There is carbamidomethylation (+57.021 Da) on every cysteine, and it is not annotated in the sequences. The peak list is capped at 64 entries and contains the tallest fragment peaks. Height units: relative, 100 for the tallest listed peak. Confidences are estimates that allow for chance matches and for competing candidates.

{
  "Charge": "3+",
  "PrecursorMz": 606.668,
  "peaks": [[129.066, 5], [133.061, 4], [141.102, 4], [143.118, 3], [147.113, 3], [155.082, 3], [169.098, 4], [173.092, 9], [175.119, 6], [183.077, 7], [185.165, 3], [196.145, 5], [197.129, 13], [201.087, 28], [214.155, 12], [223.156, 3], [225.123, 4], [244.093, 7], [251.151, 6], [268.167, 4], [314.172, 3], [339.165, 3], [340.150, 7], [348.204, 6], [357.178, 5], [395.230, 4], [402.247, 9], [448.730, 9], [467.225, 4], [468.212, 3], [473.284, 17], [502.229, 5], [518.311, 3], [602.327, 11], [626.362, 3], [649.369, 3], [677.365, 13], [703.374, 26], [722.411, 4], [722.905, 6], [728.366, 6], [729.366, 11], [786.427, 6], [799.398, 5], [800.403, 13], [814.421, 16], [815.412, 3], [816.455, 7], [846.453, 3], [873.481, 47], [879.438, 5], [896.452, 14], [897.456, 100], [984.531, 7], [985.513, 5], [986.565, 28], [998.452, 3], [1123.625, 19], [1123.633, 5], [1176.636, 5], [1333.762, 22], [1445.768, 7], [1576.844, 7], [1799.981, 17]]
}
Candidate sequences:
  QIDQPLHLGITEAGGLR [0.99]
Mods: none; Calculated monoisotopic mass: 1816.9795 Da; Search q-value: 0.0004; Source protein: 4-hydroxy-3-methylbut-2-en-1-yl diphosphate synthase (flavodoxin) (ispG, A0AB37VL65); Position in protein: 198-214; Organism: Enterobacter cloacae
Matched peaks: 175.119: y1, 402.247: y4, 473.284: y5, 602.327: y6, 703.374: y7, 816.455: y8, 873.481: y9, 986.565: y10, 1123.625: y11, 1333.762: y13, 1576.844: y15, 357.178: b3, 722.411: y14-H2O++, 722.905: y14-NH3++, 225.123: b2-NH3, 339.165: b3-H2O, 340.150: b3-NH3, 467.225: b4-H2O, 468.212: b4-NH3, 677.365: b6-H2O, 814.421: b7-H2O, 815.412: b7-NH3, 984.531: b9-H2O, 985.513: b9-NH3, 214.155: a2, 129.066: internal AG, 173.092: internal EA-CO, 183.077: internal EA-H2O, 201.087: internal EA, 223.156: internal LH-CO, 244.093: internal DQ, 251.151: internal LH, 348.204: internal PLH, 518.311: internal PLHLG

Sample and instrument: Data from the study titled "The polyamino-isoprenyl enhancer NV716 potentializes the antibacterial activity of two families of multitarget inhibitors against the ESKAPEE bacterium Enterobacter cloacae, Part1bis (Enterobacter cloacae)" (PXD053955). The sample material stems from Enterobacter cloacae. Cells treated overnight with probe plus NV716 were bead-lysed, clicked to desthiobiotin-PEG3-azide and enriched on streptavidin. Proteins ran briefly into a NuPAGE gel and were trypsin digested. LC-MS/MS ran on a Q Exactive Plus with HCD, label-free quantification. Sample details: strain: ATCC 23355; material: cell lysate; extract: streptavidin enrichment of click-labelled proteins. Enzyme used for proteolysis: trypsin. Spectrometer: Q Exactive Plus. Peaks come from MaxQuant's processed lists, in which most multiply charged fragments are given as 1+.